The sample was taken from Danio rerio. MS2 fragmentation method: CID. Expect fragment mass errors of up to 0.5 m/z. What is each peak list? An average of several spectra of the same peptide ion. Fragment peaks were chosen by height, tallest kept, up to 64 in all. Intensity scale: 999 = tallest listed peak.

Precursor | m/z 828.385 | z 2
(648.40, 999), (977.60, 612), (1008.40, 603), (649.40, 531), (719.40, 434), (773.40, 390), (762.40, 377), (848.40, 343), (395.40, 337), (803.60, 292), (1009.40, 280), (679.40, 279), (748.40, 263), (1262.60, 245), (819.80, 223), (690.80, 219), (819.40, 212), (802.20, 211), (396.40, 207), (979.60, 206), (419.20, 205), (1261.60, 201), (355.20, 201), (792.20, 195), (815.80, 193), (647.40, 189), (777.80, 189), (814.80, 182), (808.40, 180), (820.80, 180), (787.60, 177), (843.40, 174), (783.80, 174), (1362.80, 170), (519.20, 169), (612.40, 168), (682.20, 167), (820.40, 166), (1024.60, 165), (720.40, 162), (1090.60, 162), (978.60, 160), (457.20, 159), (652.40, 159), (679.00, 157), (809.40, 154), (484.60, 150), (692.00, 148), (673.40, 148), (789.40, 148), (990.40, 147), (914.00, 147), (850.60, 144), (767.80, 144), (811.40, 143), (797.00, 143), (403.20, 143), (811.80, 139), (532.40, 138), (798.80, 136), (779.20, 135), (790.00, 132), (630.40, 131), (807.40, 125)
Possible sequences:
1) FEC[Carbamidomethyl]EIEEAPGVTFK (confidence 0.99)
Theoretical neutral mass: 1654.7549 Da
Interpreted peaks: y6 at 648.40; y9 at 977.60; b8 at 1008.40; y6 isotope at 649.40; y7 at 719.40; y8 at 848.40; y3 at 395.40; b8 isotope at 1009.40; b5 at 679.40; parent-H2O++ at 819.40; b3-H2O at 419.20; b11 at 1261.60; b6 at 808.40; b12 or y12-NH3 at 1362.80; y7 isotope at 720.40; y10 at 1090.60; y9 isotope at 978.60; b8-H2O at 990.40; y6-H2O at 630.40